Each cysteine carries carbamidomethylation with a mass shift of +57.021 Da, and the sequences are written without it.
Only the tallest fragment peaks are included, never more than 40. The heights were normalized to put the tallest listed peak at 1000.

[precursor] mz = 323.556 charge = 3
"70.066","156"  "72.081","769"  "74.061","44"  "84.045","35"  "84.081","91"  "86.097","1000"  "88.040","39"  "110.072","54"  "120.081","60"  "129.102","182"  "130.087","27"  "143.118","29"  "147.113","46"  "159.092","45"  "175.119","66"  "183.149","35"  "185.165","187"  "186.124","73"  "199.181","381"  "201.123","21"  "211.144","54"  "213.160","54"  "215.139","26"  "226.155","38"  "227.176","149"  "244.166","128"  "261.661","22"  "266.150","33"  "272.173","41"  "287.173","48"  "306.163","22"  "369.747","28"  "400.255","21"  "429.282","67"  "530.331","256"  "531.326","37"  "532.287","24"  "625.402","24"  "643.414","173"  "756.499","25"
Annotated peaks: 147.11 [y1+]; 74.06 [y1++]; 244.17 [y2+]; 429.28 [y4+]; 530.33 [y5+]; 643.41 [y6+]; 756.50 [y7+]; 213.16 [b2+]; 129.10 [y1-H2O+]; 130.09 [y1-NH3+]; 226.16 [y2-H2O+]; 625.40 [y6-H2O+]; 369.75 [y7-H2O++]; 185.17 [a2+]; 186.12 [int. GK]; 199.18 [int. LL-CO]; 215.14 [int. LT]; 227.18 [int. LL]; 287.17 [int. TGK]; 400.26 [int. LTGK]; 70.07 [immonium P]; 72.08 [immonium V]; 84.08 [immonium K-NH3]; 86.10 [immonium L/I]
Match: VLLLTGKPK, probability 0.99
Chemical formula: C46H85N11O11; Share of listed intensity explained: 87%; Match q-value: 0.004; Source protein: Sister chromatid cohesion protein PDS5 homolog A (PDS5A, Q29RF7); Position in protein: 1128-1136; Protein's organism: Homo sapiens; Measured neutral mass: 967.646 Da

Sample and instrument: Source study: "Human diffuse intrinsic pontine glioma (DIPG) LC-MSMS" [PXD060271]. The specimen is from Homo sapiens. Conditions of this sample: material: cells; extract: anti-Flag immunoprecipitation. The protein sample was treated with trypsin for digestion. How were the spectra acquired? On Q Exactive HF, using HCD.